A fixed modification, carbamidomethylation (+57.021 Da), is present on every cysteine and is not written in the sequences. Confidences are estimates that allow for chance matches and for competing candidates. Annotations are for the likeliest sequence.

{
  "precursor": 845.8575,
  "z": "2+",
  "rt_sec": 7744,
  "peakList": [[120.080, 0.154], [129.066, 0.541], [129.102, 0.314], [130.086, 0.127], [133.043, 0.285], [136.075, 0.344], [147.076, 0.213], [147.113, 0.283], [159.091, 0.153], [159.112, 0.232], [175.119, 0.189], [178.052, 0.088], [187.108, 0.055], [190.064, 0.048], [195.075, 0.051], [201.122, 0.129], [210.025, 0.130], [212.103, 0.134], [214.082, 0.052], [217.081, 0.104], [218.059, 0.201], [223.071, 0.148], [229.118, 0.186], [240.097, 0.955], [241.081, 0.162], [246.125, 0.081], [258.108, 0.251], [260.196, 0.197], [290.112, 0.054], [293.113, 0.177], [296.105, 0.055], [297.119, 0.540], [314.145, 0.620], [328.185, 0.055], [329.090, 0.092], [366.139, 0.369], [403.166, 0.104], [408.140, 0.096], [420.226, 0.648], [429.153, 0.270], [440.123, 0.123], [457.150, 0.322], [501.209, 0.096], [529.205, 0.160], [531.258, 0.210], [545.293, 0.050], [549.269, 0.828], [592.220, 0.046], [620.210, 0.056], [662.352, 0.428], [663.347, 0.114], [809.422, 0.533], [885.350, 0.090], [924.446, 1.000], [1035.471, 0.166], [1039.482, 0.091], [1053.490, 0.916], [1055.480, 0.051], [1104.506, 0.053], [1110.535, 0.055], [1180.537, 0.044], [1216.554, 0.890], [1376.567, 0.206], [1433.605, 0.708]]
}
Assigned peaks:
y1 +K	147.113
y2 +L	260.196
y3 +C	420.226
y4 +E	549.269
y5 +I	662.352
y6 +F	809.422
y7 +D	924.446
y8 +E	1053.490
y9 +Y	1216.554
y11 +GC	1433.605
b2 +EQ	258.108
y1-H2O	129.102
y1-NH3	130.086
y4-H2O	531.258
y8-H2O	1035.471
b2-H2O	240.097
b2-NH3	241.081
b3-H2O	297.119
b4-H2O	457.150
b5-H2O	620.210
int. GC-CO	190.064
int. GC	218.059
int. YE	293.113
int. IEC	403.166
int. YED	408.140
imm(F)	120.080
imm(C(cam))	133.043
imm(Y)	136.075
Best candidate: EQGCYEDFIECLK
Match probability: 99%
Molecular formula: C72H107N17O26S2 | Monoisotopic mass: 1689.7015 Da | Mass error: -0.6 ppm | Explained intensity: 68% | Cleavages seen: 10 of 12 | Precursor neutral mass: 1689.700 Da

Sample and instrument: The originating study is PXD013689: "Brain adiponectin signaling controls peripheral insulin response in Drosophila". Sample species: Drosophila melanogaster. The sample: material: whole larvae lysate; extract: anti-Myc immunoprecipitation. Proteins were subjected to digestion with trypsin. Instrument = Q Exactive.